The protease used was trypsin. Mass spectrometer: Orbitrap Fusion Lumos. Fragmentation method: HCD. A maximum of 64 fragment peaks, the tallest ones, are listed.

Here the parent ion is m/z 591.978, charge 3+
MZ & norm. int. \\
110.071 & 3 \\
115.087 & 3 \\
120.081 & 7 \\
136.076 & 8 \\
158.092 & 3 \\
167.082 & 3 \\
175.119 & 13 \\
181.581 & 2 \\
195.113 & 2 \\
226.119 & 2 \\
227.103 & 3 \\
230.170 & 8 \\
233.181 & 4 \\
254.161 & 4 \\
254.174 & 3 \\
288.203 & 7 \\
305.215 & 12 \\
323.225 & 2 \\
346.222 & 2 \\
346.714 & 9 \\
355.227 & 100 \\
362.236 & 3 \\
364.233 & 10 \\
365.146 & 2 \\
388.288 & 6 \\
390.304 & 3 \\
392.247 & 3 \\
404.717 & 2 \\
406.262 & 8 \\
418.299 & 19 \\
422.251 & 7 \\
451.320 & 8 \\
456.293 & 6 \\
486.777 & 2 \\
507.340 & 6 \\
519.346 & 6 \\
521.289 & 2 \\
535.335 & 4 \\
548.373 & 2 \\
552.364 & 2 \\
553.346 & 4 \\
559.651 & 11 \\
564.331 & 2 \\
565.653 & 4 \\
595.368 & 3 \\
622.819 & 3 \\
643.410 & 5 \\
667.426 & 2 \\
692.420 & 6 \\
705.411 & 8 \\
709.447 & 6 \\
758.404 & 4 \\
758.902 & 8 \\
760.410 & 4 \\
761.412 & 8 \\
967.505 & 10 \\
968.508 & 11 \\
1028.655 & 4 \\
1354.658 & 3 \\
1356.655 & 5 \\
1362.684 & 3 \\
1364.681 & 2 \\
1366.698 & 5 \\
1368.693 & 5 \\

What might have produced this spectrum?
[TMTpro]-TLADFDPRVS[Phospho]IR [firm]

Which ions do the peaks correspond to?
120.081 is immonium F; 158.092 is y1-17; 175.119 is y1; 254.161 is internal-PR; 288.203 is y2; 305.215 is cleaved tag; 355.227 is y6-98^2+; 406.262 is b1; 456.293 is y4-98; 519.346 is b2; 705.411 is b4; 709.447 is y6-98; 967.505 is b6; 968.508 is b6 13C